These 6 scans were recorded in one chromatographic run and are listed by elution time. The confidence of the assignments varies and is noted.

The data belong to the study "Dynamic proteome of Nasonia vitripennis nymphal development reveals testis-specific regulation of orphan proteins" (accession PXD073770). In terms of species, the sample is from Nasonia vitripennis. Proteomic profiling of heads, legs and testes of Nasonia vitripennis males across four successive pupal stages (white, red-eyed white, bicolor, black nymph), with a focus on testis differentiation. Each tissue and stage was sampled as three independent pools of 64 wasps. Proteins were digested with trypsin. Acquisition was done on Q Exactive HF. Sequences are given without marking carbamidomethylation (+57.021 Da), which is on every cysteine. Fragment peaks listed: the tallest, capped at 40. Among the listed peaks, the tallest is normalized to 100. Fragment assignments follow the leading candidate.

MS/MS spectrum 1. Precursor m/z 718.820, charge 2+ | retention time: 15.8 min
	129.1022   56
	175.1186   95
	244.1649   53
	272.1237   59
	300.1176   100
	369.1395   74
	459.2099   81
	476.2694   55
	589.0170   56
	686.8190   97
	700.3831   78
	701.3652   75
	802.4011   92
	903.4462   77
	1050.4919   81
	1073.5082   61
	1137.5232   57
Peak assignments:
y2 +PK 244.1649
y7 802.4011
y8 +T 903.4462
y9 +M(ox) 1050.4919
y10 +S 1137.5232
b3 +(ac)-ADA 300.1176
y1-H2O 129.1022
b4-H2O 369.1395
a3 272.1237
precursor-CH4SO^2+ 686.8190
Possible identities: {"(ac)-ADASM(ox)TGEESRPK": "90%"}

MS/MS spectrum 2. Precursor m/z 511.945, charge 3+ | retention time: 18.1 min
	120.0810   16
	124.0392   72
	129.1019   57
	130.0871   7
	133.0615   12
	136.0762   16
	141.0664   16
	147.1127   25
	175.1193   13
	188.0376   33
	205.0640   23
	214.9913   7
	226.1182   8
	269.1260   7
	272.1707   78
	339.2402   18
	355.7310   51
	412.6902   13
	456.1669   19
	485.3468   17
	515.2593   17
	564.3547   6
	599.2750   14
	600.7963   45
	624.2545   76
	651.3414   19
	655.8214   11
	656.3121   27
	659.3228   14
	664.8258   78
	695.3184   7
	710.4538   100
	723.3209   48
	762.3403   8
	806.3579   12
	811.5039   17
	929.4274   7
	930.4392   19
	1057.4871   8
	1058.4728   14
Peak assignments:
y1 +K 147.1127
y4 +PLK 485.3468
y7 +PGA 710.4538
y7^2+ 355.7310
y8 +T 811.5039
b5 456.1669
b7 +PA 624.2545
b8 +V 723.3209
b9^2+ +T 412.6902
y1-H2O 129.1019
y1-NH3 130.0871
b8-CH4SO 659.3228
b9-H2O 806.3579
internal GPA 226.1182
internal GGGP 269.1260
internal PLK 339.2402
Possible identities: {"M(ox)HGGGPAVTPGAPLKK": "90%"}

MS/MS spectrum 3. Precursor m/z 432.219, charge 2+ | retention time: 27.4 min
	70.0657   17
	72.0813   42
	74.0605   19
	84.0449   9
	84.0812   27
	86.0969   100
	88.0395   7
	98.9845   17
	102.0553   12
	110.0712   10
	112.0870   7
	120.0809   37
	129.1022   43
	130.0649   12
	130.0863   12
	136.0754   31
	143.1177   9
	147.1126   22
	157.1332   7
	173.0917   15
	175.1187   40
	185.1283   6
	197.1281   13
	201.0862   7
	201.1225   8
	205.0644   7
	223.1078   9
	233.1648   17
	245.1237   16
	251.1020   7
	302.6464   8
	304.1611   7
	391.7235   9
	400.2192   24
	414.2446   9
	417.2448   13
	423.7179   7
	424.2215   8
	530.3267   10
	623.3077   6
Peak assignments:
y1 +R 175.1187
y2 +E 304.1611
y3 +L 417.2448
y4 +L 530.3267
b2 +M(ox)G 205.0644
y3-NH3 400.2192
Imm-E-H2O 84.0449
Imm-L/I 86.0969
Imm-E 102.0553
Imm-R-NH3 112.0870
Possible identities: {"M(ox)GELLER": "99%"}

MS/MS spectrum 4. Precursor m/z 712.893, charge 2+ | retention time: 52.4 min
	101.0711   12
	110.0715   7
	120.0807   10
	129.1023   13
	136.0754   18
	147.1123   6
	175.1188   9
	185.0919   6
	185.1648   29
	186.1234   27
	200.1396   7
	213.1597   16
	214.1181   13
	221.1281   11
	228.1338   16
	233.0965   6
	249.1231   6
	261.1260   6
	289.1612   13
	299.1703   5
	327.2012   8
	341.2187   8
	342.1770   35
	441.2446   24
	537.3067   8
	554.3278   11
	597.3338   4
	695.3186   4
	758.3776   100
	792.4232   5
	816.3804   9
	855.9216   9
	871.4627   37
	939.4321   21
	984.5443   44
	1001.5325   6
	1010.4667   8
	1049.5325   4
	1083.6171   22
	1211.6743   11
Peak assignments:
y1 +R 175.1188
y7 758.3776
y8 +L 871.4627
y9 +L 984.5443
y10 +V 1083.6171
y11 +Q 1211.6743
b2 +NV 214.1181
b3 +Q 342.1770
b4 +V 441.2446
b5 +L 554.3278
y11-H2O^2+ 597.3338
b5-NH3 537.3067
a2 186.1234
internal PS 185.0919
internal VL-CO 185.1648
internal VQ-CO 200.1396
internal VL 213.1597
internal VQ 228.1338
internal VQV 327.2012
internal QVL 341.2187
Imm-Q 101.0711
Possible identities: {"NVQVLLPSQAAER": "99%"}

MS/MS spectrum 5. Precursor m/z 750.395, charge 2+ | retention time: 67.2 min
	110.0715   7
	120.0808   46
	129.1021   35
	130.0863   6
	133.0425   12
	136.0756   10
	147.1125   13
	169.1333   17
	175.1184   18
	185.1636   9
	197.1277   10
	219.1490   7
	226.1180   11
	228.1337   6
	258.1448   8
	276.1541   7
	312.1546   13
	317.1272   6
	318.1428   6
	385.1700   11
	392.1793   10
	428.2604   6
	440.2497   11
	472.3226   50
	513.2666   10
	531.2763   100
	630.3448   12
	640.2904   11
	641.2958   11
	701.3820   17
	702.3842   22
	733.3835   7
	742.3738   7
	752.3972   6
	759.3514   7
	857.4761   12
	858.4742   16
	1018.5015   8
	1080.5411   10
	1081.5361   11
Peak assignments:
y1 +K 147.1125
y2 +E 276.1541
y1-H2O 129.1021
y1-NH3 130.0863
y2-H2O 258.1448
Possible identities: {"KPEDELWNVLEK": "60%"}

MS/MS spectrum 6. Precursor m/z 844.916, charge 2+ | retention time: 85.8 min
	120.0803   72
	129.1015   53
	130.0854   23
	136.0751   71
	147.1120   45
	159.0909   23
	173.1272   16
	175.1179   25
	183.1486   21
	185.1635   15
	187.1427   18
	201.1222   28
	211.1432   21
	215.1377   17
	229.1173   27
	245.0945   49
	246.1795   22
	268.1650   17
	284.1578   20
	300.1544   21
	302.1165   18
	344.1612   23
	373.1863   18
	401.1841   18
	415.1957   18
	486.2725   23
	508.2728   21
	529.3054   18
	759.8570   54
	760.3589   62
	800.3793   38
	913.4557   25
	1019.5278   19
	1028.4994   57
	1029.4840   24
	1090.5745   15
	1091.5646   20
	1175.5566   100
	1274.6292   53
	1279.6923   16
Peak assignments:
y1 +K 147.1120
y2 +V 246.1795
y4 +DF 508.2728
y6 +YE 800.3793
y7 +I 913.4557
y8 +D 1028.4994
y9 +F 1175.5566
y10 +V 1274.6292
y12^2+ +PM(ox) 759.8570
b3 +LGP 268.1650
b4 +M(ox) 415.1957
y1-H2O 129.1015
y1-NH3 130.0854
internal DI-CO 201.1222
internal DI 229.1173
internal PM(ox) 245.0945
internal GPM(ox) 302.1165
internal PM(ox)V 344.1612
internal GPM(ox)V 401.1841
Imm-F 120.0803
Imm-Y 136.0751
y12^2+ M+1 760.3589
Possible identities: {"LGPM(ox)VFDIYEDFVK": "99%"}